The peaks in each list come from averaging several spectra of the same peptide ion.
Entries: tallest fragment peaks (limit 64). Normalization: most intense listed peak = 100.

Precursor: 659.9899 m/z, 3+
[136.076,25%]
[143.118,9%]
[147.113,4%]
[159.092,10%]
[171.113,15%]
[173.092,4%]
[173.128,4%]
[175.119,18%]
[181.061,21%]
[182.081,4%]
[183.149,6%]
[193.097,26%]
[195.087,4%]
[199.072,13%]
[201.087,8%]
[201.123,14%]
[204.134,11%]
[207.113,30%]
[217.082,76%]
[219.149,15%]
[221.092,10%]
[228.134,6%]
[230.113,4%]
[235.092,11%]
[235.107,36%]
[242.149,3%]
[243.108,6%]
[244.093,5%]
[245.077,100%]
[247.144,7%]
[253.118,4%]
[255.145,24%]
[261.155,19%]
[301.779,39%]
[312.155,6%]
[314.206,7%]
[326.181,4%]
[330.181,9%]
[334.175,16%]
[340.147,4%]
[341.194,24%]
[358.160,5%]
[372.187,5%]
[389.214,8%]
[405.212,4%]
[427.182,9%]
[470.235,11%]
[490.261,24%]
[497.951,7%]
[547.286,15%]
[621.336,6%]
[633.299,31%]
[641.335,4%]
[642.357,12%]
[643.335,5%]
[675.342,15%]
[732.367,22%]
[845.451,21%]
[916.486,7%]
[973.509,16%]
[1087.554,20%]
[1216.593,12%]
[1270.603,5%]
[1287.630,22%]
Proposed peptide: DEISFVAENGALVYEHGK
ID confidence: 0.99
Mods: none
Formula: C88H132N22O30
Intensity explained: 64%
Bond coverage: 14 of 17
From protein: Sugar phosphatase YbiV (ybiV, P75792)
Residues: 60-77
Residues whose order the peaks leave open: D1-E2, S4-V6
Peak identities:
- 245.08: b2
- 217.08: a2
- 235.11: internal SF
- 633.30: y5
- 207.11: internal SF-CO
- 136.08: imm. Y
- 341.19: y3
- 1287.63: y12
- 732.37: y6
- 845.45: y7
- 1087.55: y10
- 334.18: internal SFV
- 973.51: y9
- 219.15: internal FV-CO
- 171.11: internal VA
- 201.12: internal IS
- 1216.59: y11
- 470.24: y4
- 204.13: y2
- 427.18: b4-H2O
- 143.12: internal VA-CO
- 201.09: internal AE
- 916.49: y8
- 247.14: internal FV
- 243.11: internal NGA
- 1270.60: y12-NH3
- 358.16: b3
- 244.09: internal EN
- 340.15: b3-H2O
- 173.13: internal IS-CO
- 147.11: y1
- 173.09: internal AE-CO
- 195.09: internal HG
- 405.21: internal SFVA
- 242.15: internal GAL

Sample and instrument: Sampled organism(s): Escherichia coli. Tandem mass spectra were obtained by HCD.